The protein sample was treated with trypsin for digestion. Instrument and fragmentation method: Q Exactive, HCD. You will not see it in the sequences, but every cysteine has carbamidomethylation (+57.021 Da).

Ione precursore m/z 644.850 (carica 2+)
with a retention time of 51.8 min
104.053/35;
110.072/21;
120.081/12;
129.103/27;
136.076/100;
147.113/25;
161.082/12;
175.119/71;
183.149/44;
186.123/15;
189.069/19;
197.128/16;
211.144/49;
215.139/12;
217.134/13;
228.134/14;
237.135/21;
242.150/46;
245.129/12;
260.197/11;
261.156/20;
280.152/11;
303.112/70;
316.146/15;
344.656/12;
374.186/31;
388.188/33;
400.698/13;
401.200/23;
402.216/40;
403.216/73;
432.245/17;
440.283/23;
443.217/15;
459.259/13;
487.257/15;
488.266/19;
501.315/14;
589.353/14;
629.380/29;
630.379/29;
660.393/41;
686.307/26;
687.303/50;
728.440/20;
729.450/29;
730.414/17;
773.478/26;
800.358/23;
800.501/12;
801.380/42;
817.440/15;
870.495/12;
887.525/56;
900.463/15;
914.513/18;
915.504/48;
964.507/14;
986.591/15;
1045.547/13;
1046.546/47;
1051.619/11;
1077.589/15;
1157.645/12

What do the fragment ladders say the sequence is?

With a charge of 2+, the precursor at m/z 644.850 amounts to 1287.685 Da as a neutral molecule.

y ladder (C-terminus first), start = water + proton (19.018):
y1 147.113: +128.095 = K
y2 260.197: +113.084 = L/I
y(n) 589.353: +329.156 = a gap that this step does not resolve
y(n) 660.393: +71.040 = A
y(n) 773.478: +113.085 = L/I
y(n) 887.525: +114.047 = N
y(n) 986.591: +99.066 = V
y(n) 1157.645: +171.054 = a gap consistent with G + N
Last y -> MH+ (whole peptide): 131.05 = M

Take a proton (1.007) as the start and read the b series from the N-terminus:
b2 189.069: +188.062 = a gap consistent with G + M, or S + T
b3 303.112: +114.043 = N

Between the cleavages of b 189.069 and y 1157.645, by the precursor mass: 57.01 = G

So far the sequence reads MGNVNLA(329.156 Da)LK, with masses in place of the unread parts. L is written for L/I.

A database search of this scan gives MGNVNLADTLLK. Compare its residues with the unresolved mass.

329.156 Da is DTL, whose residues add up to 329.159.
The peptide's calculated mass is 1287.686 Da.

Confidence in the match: 0.99
Assigned peaks: y1 147.113 | y2 260.197 | y5 589.353 | y6 660.393 | y7 773.478 | y8 887.525 | y9 986.591 | y11 1157.645 | b2 189.069 | b3 303.112 | y1-H2O 129.103 | y8-NH3 870.495 | internal-LADT 401.200 | imm M 104.053